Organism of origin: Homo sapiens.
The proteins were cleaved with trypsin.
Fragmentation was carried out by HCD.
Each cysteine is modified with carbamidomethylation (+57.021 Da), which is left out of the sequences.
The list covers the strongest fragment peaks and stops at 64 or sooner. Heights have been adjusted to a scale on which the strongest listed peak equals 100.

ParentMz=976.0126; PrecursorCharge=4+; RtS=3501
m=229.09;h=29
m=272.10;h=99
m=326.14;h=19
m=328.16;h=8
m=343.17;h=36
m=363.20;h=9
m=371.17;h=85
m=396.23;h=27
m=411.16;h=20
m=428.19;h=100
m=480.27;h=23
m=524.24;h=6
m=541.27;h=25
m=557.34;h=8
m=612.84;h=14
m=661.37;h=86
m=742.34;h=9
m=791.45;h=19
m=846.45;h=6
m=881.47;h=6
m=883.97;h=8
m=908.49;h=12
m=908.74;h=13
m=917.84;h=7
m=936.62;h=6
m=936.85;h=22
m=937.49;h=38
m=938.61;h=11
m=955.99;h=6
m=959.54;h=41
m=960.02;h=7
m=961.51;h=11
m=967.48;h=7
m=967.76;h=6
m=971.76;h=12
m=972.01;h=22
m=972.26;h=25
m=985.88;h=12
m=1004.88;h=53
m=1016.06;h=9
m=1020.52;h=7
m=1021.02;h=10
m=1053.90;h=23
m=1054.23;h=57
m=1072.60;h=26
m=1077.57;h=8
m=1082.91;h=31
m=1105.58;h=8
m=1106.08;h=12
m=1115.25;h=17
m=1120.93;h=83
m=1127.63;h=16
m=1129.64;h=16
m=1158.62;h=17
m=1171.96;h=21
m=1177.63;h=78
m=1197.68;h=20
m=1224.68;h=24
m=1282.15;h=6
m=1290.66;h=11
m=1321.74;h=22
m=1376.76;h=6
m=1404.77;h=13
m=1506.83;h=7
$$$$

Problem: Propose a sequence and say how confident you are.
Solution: [Carbamyl]-GGNVGINSFGFGGSNVHIILRPNTQPPPAPAPHATLPR [99%]

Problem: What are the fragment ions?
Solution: y5 at 557.34, y7 at 791.45, y7(2+) at 396.23, y9 at 959.54, y9(2+) at 480.27, y11 at 1127.63, y12 at 1224.68, y12(2+) at 612.84, y13 at 1321.74, y13(2+) at 661.37, y17(2+) at 881.47, y19(2+) at 1016.06, y20(2+) at 1072.60, y22(2+) at 1197.68, y26(3+) at 917.84, y27(2+) at 1404.77, y27(3+) at 936.85, y28(3+) at 985.88, y29(3+) at 1004.88, y30(3+) at 1053.90, y31(3+) at 1082.91, y32(3+) at 1120.93, y33(3+) at 1158.62, y34(3+) at 1177.63, b3 at 272.10, b4 at 371.17, b5 at 428.19, b6 at 541.27, b8 at 742.34, b25(2+) at 1290.66, b5-NH3 at 411.16, b6-NH3 at 524.24, b25-NH3(2+) at 1282.15, a4 at 343.17, precursor-NH3(4+) at 971.76, GNVG internal at 328.16, PPPA internal at 363.20, precursor-NH3(4+)+i at 972.01, precursor-NH3(4+)+2i at 972.26, y30(3+)+i at 1054.23

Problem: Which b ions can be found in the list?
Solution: b3, b4, b5, b6, b8 and b25.

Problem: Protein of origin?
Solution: Fatty acid synthase (FASN, P49327), residues 385 to 422.

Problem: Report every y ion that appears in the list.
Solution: y5, y7, y9, y11, y12, y13, y17, y19, y20, y22, y26, y27, y28, y29, y30, y31, y32, y33 and y34.

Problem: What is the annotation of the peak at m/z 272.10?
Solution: You are looking at b3 at m/z 272.10, which corresponds to the first 3 residues (GGN), charge 1+.